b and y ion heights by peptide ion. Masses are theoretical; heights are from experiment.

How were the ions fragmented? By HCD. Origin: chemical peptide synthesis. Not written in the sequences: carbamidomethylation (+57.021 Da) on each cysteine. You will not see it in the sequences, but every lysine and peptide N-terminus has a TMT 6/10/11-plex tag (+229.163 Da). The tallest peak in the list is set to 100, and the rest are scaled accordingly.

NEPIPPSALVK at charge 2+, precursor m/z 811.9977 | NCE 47
344.213 100 b1+
376.276 60 y1+
422.279 2 y6++
470.805 3 y7++
473.256 75 b2+
475.344 30 y2+
570.308 63 b3+
588.428 13 y3+
659.465 7 y4+
683.393 17 b4+
746.497 8 y5+
843.550 13 y6+
940.603 14 y7+

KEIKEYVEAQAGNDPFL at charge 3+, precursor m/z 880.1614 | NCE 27
279.170 9 y2+
376.223 51 y3+
491.250 6 y4+
587.428 1 b1+
593.910 3 b4++
605.293 1 y5+
658.431 5 b5++
662.314 3 y6+
733.352 4 y7+
739.963 5 b6++
789.497 9 b7++
854.018 18 b8++
889.537 16 b9++
953.566 34 b10++
989.085 21 b11++
1017.596 10 b12++
1074.617 21 b13++
1132.130 100 b14++

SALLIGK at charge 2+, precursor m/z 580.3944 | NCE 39
317.202 56 b1+
376.276 28 y1+
388.239 81 b2+
433.297 100 y2+
501.323 89 b3+
546.381 60 y3+
614.407 73 b4+
659.465 34 y4+
727.492 28 b5+
772.549 16 y5+
784.513 6 b6+
843.586 13 y6+

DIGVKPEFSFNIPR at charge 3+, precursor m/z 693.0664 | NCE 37
175.119 43 y1+
272.172 29 y2+
345.197 100 b1+
458.281 43 b2+
486.318 79 b5++
515.303 21 b3+
599.366 29 b7++
614.371 21 b4+
672.900 21 b8++
716.416 29 b9++
732.414 14 y10++
733.399 14 y6+
789.950 29 b10++
810.459 29 y12++
846.972 93 b11++
867.001 43 y13++
880.468 21 y7+
903.514 14 b12++
952.040 21 b13++
1106.563 71 y9+

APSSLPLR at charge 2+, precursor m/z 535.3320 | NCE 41
175.119 100 y1+
288.203 3 y2+
301.207 83 b1+
385.256 25 y3+
398.260 3 b2+
485.292 11 b3+
498.340 5 y4+
572.324 87 b4+
585.372 8 y5+
672.404 14 y6+
685.408 75 b5+
769.457 94 y7+
782.461 6 b6+

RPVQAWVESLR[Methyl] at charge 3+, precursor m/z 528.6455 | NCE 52
189.135 100 y1+
193.639 6 b1++
242.166 2 b2++
291.700 6 b3++
302.219 6 y2+
355.729 25 b4++
386.271 15 b1+
389.251 20 y3+
391.248 19 b5++
483.324 2 b2+
484.287 20 b6++
518.293 21 y4+
533.822 5 b7++
582.393 13 b3+
617.362 19 y5+
710.451 10 b4+
781.488 12 b5+
803.441 6 y6+
874.478 3 y7+
967.568 4 b6+
1198.658 2 y10+

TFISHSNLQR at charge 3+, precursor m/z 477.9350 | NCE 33
175.119 12 y1+
303.178 5 y2+
331.218 11 b1+
377.701 21 y6++
408.234 10 b5++
416.262 8 y3+
421.217 9 y7++
451.750 10 b6++
478.286 100 b2+
508.772 8 b7++
530.305 25 y4+
565.314 5 b8++
591.370 37 b3+
617.337 89 y5+
629.343 3 b9++
678.402 56 b4+
754.395 16 y6+
815.461 1 b5+
841.427 13 y7+

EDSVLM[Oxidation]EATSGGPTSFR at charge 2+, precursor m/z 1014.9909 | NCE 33
175.119 28 y1+
322.187 8 y2+
359.213 37 b1+
409.219 13 y3+
474.240 100 b2+
561.272 51 b3+
607.320 9 y5+
660.340 67 b4+
664.341 10 y6+
721.363 16 y7+
773.424 48 b5+
808.395 26 y8+
909.442 17 y9+
920.460 6 b6+
980.480 40 y10+
1049.502 8 b7+
1109.522 22 y11+
1120.539 6 b8+
1221.587 4 b9+
1256.558 4 y12+
1369.642 4 y13+
1422.662 4 b12+
1555.742 6 y15+

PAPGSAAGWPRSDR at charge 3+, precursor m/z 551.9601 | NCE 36
175.119 100 y1+
315.670 10 y5++
377.178 5 y3+
398.260 29 b2+
628.810 62 y12++
630.332 5 y5+
639.366 24 b5+
664.329 10 y13++
710.403 24 b6+
740.381 90 b13++
781.441 10 b7+
838.462 38 b8+
1024.541 5 b9+

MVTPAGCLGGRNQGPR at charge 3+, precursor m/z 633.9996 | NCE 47
175.119 38 y1+
229.130 3 y4++
272.172 14 y2+
286.151 1 y5++
329.193 21 y3+
361.211 99 b1+
392.712 1 y7++
421.223 2 y8++
457.252 12 y4+
460.279 77 b2+
477.765 3 y9++
561.327 100 b3+
571.295 15 y5+
586.291 3 y11++
621.810 3 y12++
670.336 11 y13++
720.860 2 y14++
722.374 1 b12++
729.417 10 b5+
770.394 4 y15++
786.438 12 b6+
841.439 2 y8+
946.469 4 b7+
1171.575 1 y11+
1339.665 3 y13+

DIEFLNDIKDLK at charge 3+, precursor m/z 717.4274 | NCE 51
345.197 100 b1+
376.276 19 y1+
458.281 23 b2+
489.360 24 y2+
537.868 2 y5++
587.324 60 b3+
604.387 10 y3+
734.392 22 b4+
847.476 6 b5+
961.519 2 b6+
1076.546 9 b7+